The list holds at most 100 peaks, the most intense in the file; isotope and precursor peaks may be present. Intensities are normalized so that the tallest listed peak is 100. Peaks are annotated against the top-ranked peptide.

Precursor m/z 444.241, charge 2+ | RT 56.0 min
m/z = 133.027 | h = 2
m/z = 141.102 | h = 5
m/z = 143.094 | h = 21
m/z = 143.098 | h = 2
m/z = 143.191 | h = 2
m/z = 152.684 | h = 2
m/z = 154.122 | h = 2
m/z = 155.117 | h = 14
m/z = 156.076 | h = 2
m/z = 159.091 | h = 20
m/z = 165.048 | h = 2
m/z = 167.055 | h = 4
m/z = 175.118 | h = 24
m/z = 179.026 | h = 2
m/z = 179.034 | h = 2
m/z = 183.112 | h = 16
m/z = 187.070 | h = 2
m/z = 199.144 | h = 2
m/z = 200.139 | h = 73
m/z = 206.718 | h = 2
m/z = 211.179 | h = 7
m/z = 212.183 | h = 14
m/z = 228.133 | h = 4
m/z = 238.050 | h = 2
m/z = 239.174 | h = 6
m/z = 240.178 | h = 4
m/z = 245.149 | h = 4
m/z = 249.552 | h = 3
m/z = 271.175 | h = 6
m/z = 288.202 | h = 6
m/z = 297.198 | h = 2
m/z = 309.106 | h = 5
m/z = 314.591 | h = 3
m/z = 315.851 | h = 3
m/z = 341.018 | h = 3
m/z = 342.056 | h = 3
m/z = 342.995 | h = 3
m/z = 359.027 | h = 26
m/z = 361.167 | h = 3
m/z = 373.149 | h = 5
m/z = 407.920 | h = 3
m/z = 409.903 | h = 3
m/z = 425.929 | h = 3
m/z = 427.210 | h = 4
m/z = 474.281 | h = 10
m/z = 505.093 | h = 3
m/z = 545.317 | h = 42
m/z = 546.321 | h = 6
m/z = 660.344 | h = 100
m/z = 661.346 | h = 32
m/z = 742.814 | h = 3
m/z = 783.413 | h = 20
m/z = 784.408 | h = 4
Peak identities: 175.118 y1, 288.202 y2, 474.281 y3, 545.317 y4, 660.344 y5, 228.133 b2, 271.175 y2-NH3, 200.139 a2, 187.070 internal DA, 373.149 internal DAW, 159.091 imm W, 546.321 y4 iso1, 661.346 y5 iso1
First choice: NIDAWLR (firm)
PTMs: none; Chemical formula: C40H62N12O11; Theoretical neutral mass: 886.4661 Da; Share of listed intensity explained: 60%; Cleavages seen: 5 of 6; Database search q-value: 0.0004; Protein's organism: Candidatus Thiodictyon; Measured neutral mass: 886.467 Da; Order not fixed by the main ion series: N1-I2

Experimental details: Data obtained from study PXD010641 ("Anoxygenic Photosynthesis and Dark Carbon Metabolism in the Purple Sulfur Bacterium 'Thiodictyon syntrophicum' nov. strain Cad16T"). Species of origin: Candidatus Thiodictyon syntrophicum str. Cad16. Recorded for this sample: strain: Cad16T; genome: GCA_002813775.1; material: cells from in situ dialysis bag culture; medium: autotrophic Pfennig's medium II; setting: Lake Cadagno chemocline, in situ. Proteins were subjected to digestion with trypsin. Mass spectrometer Q Exactive, fragmentation HCD.